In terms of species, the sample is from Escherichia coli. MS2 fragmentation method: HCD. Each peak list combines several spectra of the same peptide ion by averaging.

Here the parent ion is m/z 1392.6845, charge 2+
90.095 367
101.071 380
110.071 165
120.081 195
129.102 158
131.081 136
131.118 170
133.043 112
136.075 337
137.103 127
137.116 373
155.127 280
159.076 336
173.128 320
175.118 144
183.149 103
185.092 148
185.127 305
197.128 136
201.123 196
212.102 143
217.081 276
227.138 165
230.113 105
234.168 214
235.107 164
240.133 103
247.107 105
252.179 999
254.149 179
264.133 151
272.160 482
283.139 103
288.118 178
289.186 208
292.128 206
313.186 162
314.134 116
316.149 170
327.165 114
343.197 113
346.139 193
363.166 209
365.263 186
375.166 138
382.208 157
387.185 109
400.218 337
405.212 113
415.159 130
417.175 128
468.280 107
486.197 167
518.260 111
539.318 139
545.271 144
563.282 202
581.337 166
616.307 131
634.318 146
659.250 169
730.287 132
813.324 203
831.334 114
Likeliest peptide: SALQYAASVAGLM[Carbamidomethyl]ITTEC[Carbamidomethyl]M[Carbamidomethyl]VTDLPK
Chance of being right: 0.50
Annotated peaks: 101.07 imm(Q), 129.10 y1-H2O, 131.08 a2, 133.04 imm(C(cam)), 136.08 imm(Y), 159.08 b2, 212.10 internal AAS-H2O, 227.14 y2-NH3, 230.11 internal AAS, 254.15 b3-H2O, 272.16 b3, 313.19 internal ALQ, 316.15 internal VTD, 363.17 internal QYA, 382.21 b4-H2O, 400.22 b4, 405.21 internal LQY, 545.27 b5-H2O, 563.28 b5, 616.31 b6-H2O, 634.32 b6